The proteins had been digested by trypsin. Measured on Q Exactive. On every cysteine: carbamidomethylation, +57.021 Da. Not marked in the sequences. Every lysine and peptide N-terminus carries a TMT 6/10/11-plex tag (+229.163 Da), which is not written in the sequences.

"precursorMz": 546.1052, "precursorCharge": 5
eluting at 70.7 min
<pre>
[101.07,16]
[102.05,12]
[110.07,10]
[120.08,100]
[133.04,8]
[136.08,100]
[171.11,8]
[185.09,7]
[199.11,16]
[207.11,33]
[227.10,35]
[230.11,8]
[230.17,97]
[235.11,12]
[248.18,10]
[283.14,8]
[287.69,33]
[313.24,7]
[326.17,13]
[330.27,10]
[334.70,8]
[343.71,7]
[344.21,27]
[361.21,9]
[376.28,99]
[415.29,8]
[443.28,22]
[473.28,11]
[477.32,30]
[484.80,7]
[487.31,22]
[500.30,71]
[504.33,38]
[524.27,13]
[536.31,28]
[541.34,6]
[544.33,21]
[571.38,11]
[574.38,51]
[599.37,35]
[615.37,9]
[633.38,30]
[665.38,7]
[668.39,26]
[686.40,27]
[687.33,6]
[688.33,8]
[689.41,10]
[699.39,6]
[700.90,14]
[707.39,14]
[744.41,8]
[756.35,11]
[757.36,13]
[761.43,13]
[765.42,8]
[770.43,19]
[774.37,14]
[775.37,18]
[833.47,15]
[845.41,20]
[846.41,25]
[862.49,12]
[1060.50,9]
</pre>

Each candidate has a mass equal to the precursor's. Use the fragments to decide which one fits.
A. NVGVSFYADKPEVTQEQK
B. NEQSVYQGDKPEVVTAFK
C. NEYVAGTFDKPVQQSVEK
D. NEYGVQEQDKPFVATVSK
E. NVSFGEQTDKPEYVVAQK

Answer: A (NVGVSFYADKPEVTQEQK). Series b and y, matched ions: 12 for A, 2 for B, 2 for C, 2 for D and 4 for E.

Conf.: 0.99
What each peak is: 376.28 -> y1 +K, 504.33 -> y2 +Q, 633.38 -> y3 +E, 761.43 -> y4 +Q, 862.49 -> y5 +T, 344.21 -> b1 +N, 443.28 -> b2 +V, 500.30 -> b3 +G, 599.37 -> b4 +V, 686.40 -> b5 +S, 833.47 -> b6 +F, 770.43 -> b10(2+), 487.31 -> y2-17, 615.37 -> y3-18, 744.41 -> y4-17, 668.39 -> b5-18, 415.29 -> a2, 571.38 -> a4, 199.11 -> PE-28 internal, 207.11 -> SF-28 internal, 227.10 -> PE internal, 230.11 -> TQ internal, 235.11 -> SF internal, 326.17 -> PEV internal, 544.33 -> ADK internal, 699.39 -> DKPE internal, 707.39 -> YADK internal, 101.07 -> imm(Q), 102.05 -> imm(E), 120.08 -> imm(F), 136.08 -> imm(Y), 230.17 -> whole tag